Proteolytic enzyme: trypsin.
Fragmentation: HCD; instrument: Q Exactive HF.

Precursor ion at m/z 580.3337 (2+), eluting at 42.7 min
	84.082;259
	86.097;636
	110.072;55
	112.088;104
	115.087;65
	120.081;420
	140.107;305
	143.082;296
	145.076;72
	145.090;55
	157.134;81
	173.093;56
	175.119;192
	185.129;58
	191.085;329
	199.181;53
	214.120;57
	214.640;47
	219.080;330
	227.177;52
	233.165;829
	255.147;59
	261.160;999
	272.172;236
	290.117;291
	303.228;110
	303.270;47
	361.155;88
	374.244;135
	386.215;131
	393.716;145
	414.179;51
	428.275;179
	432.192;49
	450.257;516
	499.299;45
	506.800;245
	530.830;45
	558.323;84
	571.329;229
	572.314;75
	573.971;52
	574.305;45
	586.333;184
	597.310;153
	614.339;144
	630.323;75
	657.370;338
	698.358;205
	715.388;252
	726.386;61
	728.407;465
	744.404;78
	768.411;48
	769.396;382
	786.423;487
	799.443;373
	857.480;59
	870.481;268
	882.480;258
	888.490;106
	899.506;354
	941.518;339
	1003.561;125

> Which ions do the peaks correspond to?
86.097 = L/I immonium | 112.088 = R-NH3 immonium | 120.081 = F immonium | 157.134 = IA-CO internal | 173.093 = AT internal | 175.119 = y1 | 185.129 = IA internal | 199.181 = LI-CO internal | 227.177 = LI internal | 233.165 = a2 | 255.147 = y2-NH3 | 261.160 = b2 | 272.172 = y2 | 374.244 = b3 | 393.716 = y7++ | 428.275 = y3 | 450.257 = y8++ | 506.800 = y9++ | 571.329 = precursor-H2O++ | 597.310 = y5-NH3 | 614.339 = y5 | 698.358 = y6-NH3 | 715.388 = y6 | 768.411 = y7-H2O | 769.396 = y7-NH3 | 786.423 = y7 | 870.481 = b8-H2O | 882.480 = y8-NH3 | 888.490 = b8 | 899.506 = y8

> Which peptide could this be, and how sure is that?
FLIATGERPR
Posterior probability: 99%

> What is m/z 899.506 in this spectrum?
m/z 899.506 is assigned as y8, that is, the last 8 residues (IATGERPR), charge 1+.

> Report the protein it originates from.
Thioredoxin reductase 1, cytoplasmic (TXNRD1, Q16881), residues 307 to 316.

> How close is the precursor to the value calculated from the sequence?
The theoretical m/z is 580.3327, which gives an error of +1.6 ppm.